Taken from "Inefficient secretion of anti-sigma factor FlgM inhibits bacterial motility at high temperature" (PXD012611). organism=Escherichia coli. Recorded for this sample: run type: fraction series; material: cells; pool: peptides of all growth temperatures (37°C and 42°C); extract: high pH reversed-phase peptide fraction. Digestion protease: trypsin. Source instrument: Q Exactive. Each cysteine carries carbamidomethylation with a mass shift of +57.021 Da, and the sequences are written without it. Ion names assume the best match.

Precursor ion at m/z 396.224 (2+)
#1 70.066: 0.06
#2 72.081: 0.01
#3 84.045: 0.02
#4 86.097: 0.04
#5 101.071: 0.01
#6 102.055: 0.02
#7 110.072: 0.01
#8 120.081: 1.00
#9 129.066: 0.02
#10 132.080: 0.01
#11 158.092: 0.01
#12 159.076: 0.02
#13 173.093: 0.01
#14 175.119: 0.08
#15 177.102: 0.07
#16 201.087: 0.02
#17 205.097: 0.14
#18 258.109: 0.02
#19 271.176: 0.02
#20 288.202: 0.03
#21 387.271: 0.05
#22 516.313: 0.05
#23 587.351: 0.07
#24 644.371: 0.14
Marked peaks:
175.119 y1 +R
288.202 y2 +L
387.271 y3 +V
516.313 y4 +E
587.351 y5 +A
644.371 y6 +G
205.097 b2 +FG
158.092 y1-NH3
271.176 y2-NH3
177.102 a2
101.071 internal-GA-CO
129.066 internal-GA
173.093 internal-AE-CO
201.087 internal-AE
258.109 internal-GAE
72.081 imm. V
84.045 imm. E-H2O
86.097 imm. L/I
102.055 imm. E
120.081 imm. F
Possible peptides:
1. FGAEVLR (0.99)
Mods: none | Elemental formula: C36H58N10O10 | Explained intensity: 94% | Bonds covered: 6 of 6 | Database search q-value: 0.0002 | Residues whose order the peaks leave open: none